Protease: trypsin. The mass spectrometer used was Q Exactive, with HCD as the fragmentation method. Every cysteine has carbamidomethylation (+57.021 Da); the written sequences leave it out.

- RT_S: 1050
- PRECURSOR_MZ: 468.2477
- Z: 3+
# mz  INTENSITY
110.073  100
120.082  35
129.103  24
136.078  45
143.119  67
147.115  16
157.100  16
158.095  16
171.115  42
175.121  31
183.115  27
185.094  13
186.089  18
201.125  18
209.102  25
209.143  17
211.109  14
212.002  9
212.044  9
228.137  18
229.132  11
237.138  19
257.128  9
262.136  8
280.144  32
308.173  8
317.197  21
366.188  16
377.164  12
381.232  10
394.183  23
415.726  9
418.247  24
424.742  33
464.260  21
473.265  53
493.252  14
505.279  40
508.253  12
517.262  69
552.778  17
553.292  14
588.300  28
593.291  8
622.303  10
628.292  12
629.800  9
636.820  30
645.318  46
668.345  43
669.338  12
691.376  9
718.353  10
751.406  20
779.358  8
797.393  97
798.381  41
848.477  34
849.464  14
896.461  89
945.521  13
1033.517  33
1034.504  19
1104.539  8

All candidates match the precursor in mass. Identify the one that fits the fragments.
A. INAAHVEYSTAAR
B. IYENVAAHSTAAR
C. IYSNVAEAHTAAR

Option A: INAAHVEYSTAAR.

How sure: firm
Interpreted peaks: y1 at 175.121, y3 at 317.197, y4 at 418.247, y5 at 505.279, y6 at 668.345, y7 at 797.393, y8 at 896.461, y9 at 1033.517, y9^2+ at 517.262, y10^2+ at 552.778, y11^2+ at 588.300, y12^2+ at 645.318, b2 at 228.137, y1-NH3 at 158.095, y2-NH3 at 229.132, y9-H2O^2+ at 508.253, b2-NH3 at 211.109, b7-NH3 at 718.353, int(NA) at 186.089, int(HV-CO) at 209.143, int(HV) at 237.138, int(NAA) at 257.128, int(AAH) at 280.144, int(AHV) at 308.173, immonium H at 110.073, immonium Y at 136.078